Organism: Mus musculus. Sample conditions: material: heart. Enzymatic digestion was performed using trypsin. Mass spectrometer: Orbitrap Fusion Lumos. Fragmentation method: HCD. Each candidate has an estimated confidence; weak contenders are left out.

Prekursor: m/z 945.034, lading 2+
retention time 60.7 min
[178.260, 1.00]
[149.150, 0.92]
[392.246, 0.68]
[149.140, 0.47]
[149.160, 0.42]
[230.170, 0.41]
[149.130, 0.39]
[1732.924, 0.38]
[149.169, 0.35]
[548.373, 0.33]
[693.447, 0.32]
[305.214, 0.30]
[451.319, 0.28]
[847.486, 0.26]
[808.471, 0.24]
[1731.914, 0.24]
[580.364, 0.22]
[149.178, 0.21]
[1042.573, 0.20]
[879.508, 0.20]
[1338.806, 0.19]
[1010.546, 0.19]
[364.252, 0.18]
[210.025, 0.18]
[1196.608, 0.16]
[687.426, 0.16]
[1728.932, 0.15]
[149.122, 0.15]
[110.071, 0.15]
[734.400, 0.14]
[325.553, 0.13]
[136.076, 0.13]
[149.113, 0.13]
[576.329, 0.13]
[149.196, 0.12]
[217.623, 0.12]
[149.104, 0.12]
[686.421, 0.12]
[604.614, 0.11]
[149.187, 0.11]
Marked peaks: 451.319 -> y1, 580.364 -> y2, 693.447 -> y3, 392.246 -> b1, 576.329 -> b3, 734.400 -> b5, 847.486 -> b6, 1010.546 -> b7, 364.252 -> a1, 136.076 -> imm(Y), 305.214 -> intact tag
Rank 1: [+304.2071]-SPSTGLYANLEK[+304.2071] as its M+1 isotope
Reliability: high, 85%
Next best: [+304.2071]-TVNLDPHDLEK[+304.2071] (very low, 10%)
The evidence is split between these peptides.
Mods: a TMTpro tag on the N-terminus and a TMTpro tag on K12; Formula: C72[13C]14H140N16[15N]4O26; Share of listed intensity explained: 26%; Residues whose order the peaks leave open: P2-S3, T4-G5, A8-N9